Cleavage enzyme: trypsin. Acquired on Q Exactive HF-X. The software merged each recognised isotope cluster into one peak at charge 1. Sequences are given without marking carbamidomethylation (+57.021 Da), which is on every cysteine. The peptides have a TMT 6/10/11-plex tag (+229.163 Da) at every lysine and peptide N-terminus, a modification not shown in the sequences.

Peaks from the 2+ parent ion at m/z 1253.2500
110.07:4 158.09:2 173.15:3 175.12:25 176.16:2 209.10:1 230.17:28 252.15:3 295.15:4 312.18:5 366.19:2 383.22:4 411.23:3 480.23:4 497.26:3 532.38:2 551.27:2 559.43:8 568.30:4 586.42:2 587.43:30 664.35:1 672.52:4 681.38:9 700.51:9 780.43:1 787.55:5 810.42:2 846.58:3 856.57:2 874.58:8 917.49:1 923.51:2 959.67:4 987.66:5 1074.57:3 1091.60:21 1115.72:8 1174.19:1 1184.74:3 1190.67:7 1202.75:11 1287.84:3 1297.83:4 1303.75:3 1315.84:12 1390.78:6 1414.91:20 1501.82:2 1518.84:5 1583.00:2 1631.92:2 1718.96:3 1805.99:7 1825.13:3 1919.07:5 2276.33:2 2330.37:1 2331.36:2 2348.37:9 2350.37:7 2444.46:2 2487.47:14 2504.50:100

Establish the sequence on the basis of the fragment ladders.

The precursor ion (m/z 1253.2500, charge 2+) has a neutral mass of 2504.485 Da.

Reading the y ions from the C-terminus, with water plus a proton (19.018) as the start:
y1 175.12: +156.10 = R
y2 312.18: +137.06 = H
y3 383.22: +71.04 = A
y4 497.26: +114.04 = N
y5 568.30: +71.04 = A
y6 681.38: +113.08 = L/I
y7 810.42: +129.04 = E
y8 923.51: +113.09 = L/I
y10 1091.60: +168.09 = possibly A + P (order not shown)
y11 1190.67: +99.07 = V
y12 1303.75: +113.08 = L/I
y13 1390.78: +87.03 = S
y14 1518.84: +128.06 = Q
y15 1631.92: +113.08 = L/I
y16 1718.96: +87.04 = S
y17 1805.99: +87.03 = S
y18 1919.07: +113.08 = L/I
From the last y ion to the intact peptide (MH+): 586.42 = K(+229.16) with the terminal +229.16

The b series goes from the N-terminus, and its starting value is a proton (1.007):
b1 587.43: +586.42 = K(+229.16) with the terminal +229.16
b2 700.51: +113.08 = L/I
b3 787.55: +87.04 = S
b4 874.58: +87.03 = S
b5 987.66: +113.08 = L/I
b6 1115.72: +128.06 = Q
b7 1202.75: +87.03 = S
b8 1315.84: +113.09 = L/I
b9 1414.91: +99.07 = V
b11 1583.00: +168.09 = possibly A + P (order not shown)
b13 1825.13: +242.13 = possibly E + L/I (order not shown)

Result: KLSSLQSLV<168.09>LELANAHR, incomplete where a mass is shown. Mass does not tell L from I, so L stands for either.

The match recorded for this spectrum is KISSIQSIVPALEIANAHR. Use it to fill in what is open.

The gap of 168.09 is PA, calculated 168.090.
Its calculated mass is 2504.484 Da, and the precursor gives 2504.485.

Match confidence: almost certain
Peak identities:
- 110.07: imm(H)
- 158.09: y(1)-NH3
- 175.12: y(1)
- 209.10: internal AH
- 230.17: intact tag
- 295.15: y(2)-NH3
- 312.18: y(2)
- 366.19: y(3)-NH3
- 383.22: y(3)
- 411.23: internal PALE
- 480.23: y(4)-NH3
- 497.26: y(4)
- 551.27: y(5)-NH3
- 559.43: a(1)
- 568.30: y(5)
- 587.43: b(1)
- 664.35: y(6)-NH3
- 672.52: a(2)
- 681.38: y(6)
- 700.51: b(2)
- 787.55: b(3)
- 810.42: y(7)
- 846.58: a(4)
- 856.57: b(4)-H2O
- 874.58: b(4)
- 923.51: y(8)
- 959.67: a(5)
- 987.66: b(5)
- 1074.57: y(10)-NH3
- 1091.60: y(10)
- 1115.72: b(6)
- 1184.74: b(7)-H2O
- 1190.67: y(11)
- 1202.75: b(7)
- 1287.84: a(8)
- 1297.83: b(8)-H2O
- 1303.75: y(12)
- 1315.84: b(8)
- 1390.78: y(13)
- 1414.91: b(9)
- 1501.82: y(14)-NH3
- 1518.84: y(14)
- 1583.00: b(11)
- 1631.92: y(15)
- 1718.96: y(16)
- 1805.99: y(17)
- 1825.13: b(13)
- 1919.07: y(18)